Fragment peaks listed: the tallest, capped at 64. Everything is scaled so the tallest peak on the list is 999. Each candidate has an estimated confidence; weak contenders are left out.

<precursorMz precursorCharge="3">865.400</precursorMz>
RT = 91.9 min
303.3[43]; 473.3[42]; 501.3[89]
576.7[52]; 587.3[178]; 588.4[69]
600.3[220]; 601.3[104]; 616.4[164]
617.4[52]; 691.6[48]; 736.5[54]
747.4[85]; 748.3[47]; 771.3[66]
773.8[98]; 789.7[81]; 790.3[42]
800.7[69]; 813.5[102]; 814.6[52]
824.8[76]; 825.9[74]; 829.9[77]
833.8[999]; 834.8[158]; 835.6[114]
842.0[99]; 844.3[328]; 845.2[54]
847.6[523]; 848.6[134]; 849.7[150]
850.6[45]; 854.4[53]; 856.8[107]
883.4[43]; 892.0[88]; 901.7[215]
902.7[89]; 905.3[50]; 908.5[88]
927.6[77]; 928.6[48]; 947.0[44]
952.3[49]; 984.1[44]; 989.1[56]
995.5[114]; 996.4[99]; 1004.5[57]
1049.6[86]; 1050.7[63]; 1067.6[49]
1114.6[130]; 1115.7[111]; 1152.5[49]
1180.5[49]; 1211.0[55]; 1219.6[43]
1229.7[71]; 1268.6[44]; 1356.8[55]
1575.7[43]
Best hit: [+229.1629]-TAGQPEGGPGADFGQ[+0.9840]SC[+57.0215]FPAEAGR
P(correct): 55%
Measured neutral mass: 2593.178 Da
Peak identities: 844.3: b(16)^2, 600.3: y(6), 587.3: b(4), 995.5: y(20)-H2O^2, 601.3: y(6) iso1, 813.5: b(6), 747.4: y(7), 927.6: b(8), 588.4: b(4) iso1, 1004.5: y(20)^2, 989.1: b(18)-H2O^2, 736.5: b(14)^2, 814.6: b(6) iso1, 1152.5: b(11), 1180.5: y(11), 928.6: b(8) iso1, 748.3: y(7) iso1, 947.0: y(19)-H2O^2

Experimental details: Species of origin: Homo sapiens. Conditions of this sample: run type: fraction series; strain: Jurkat; material: cells; health: T-cell acute lymphoblastic leukemia cell line; time: 4 hours; tmt channels: vehicle (DMSO) x3, ALV1 1 µM, ALV2 1 µM; fraction: 24. Digestion was done with trypsin. Spectra were acquired by CID fragmentation; the instrument was Orbitrap Fusion Lumos. MS2 resolution: low (0.5 m/z tolerance).